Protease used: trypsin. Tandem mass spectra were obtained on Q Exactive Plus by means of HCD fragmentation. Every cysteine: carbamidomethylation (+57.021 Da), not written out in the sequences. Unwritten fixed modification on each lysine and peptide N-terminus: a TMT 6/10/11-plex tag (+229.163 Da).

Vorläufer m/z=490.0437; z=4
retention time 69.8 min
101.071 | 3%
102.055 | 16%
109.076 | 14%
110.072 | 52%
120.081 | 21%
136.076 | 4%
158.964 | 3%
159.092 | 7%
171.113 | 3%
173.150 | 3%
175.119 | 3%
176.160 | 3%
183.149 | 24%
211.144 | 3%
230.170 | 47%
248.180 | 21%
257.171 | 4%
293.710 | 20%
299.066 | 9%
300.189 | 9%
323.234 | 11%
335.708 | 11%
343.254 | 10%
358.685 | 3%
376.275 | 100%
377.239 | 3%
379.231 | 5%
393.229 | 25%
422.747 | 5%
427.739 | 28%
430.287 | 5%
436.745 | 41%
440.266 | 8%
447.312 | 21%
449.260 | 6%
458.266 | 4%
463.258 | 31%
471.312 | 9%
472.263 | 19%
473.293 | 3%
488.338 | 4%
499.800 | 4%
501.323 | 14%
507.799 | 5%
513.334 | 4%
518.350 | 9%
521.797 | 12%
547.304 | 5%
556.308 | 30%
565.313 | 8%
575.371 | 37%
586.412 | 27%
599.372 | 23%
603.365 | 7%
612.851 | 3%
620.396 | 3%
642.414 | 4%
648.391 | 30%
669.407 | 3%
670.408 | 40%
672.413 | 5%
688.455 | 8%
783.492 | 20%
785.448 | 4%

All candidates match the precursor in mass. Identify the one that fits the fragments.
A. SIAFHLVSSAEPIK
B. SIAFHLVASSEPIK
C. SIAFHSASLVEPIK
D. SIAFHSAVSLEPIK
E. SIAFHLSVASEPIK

Option: D; peptide: SIAFHSAVSLEPIK.

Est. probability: 98%
Fragment annotation:
m/z 102.055: immonium E
m/z 110.072: immonium H
m/z 120.081: immonium F
m/z 171.113: int. AV
m/z 183.149: int. PI-CO
m/z 211.144: int. PI
m/z 230.170: tag ion
m/z 293.710: y3²⁺
m/z 300.189: int. VSL
m/z 376.275: y1
m/z 393.229: b5²⁺
m/z 427.739: b6-H2O²⁺
m/z 430.287: b2
m/z 436.745: b6²⁺
m/z 463.258: b7-H2O²⁺
m/z 472.263: b7²⁺
m/z 501.323: b3
m/z 521.797: b8²⁺
m/z 556.308: b9-H2O²⁺
m/z 565.313: b9²⁺
m/z 586.412: y3
m/z 612.851: b10-H2O²⁺
m/z 620.396: a4
m/z 648.391: b4
m/z 785.448: b5